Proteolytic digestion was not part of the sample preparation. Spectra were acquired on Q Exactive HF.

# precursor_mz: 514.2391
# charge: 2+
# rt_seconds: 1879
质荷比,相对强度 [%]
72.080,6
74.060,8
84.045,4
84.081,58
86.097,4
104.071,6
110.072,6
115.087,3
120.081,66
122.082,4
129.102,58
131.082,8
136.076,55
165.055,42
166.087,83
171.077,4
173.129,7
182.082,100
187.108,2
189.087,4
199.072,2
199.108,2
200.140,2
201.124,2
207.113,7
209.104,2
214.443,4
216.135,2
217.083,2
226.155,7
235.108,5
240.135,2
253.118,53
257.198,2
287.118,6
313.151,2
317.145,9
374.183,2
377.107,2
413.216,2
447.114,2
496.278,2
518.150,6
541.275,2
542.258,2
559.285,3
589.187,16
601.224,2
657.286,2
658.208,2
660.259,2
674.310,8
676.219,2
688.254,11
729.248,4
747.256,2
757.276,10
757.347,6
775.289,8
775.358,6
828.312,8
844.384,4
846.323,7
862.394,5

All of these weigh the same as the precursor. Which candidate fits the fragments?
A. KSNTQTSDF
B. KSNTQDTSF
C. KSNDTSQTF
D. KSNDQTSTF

Candidate B.

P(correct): 0.99
Ion assignments: immonium T at 74.060; immonium Q-NH3 at 84.045; immonium K-NH3 at 84.081; immonium F at 120.081; y1 at 166.087; b2-NH3 at 199.108; b4-H2O++ at 207.113; b2 at 216.135; y2-H2O at 235.108; y2 at 253.118; b3-NH3 at 313.151; b4-H2O at 413.216; b5-H2O at 541.275; b5-NH3 at 542.258; b5 at 559.285; b6-NH3 at 657.286; b6 at 674.310; b7-H2O at 757.347; b7 at 775.358; b8-H2O at 844.384; b8 at 862.394